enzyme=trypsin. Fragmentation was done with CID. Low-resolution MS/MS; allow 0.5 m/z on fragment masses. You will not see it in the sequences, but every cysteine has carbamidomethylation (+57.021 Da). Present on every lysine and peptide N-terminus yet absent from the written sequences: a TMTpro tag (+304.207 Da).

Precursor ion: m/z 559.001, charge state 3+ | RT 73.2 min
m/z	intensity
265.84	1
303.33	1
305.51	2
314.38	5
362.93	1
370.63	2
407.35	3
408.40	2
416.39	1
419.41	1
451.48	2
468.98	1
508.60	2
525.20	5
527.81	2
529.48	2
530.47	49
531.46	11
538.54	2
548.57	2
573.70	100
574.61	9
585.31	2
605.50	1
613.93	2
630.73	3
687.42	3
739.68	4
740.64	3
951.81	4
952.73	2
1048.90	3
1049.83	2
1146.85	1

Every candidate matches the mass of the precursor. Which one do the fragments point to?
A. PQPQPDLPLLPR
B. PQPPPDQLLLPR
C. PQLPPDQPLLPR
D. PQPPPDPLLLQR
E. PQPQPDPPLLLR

The answer is D. Matched b and y ions by option: 4 for A, 7 for B, 5 for C, 11 for D and 4 for E.

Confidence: 99%
Annotated peaks: 303.33 y2; 416.39 y3; 529.48 y4; 739.68 y6; 370.63 y6^2; 951.81 y8; 1048.90 y9; 525.20 y9^2; 573.70 y10^2; 530.47 b2; 314.38 b3^2; 1146.85 b8; 630.73 b9^2; 531.46 b2 isotope; 952.73 y8 isotope; 1049.83 y9 isotope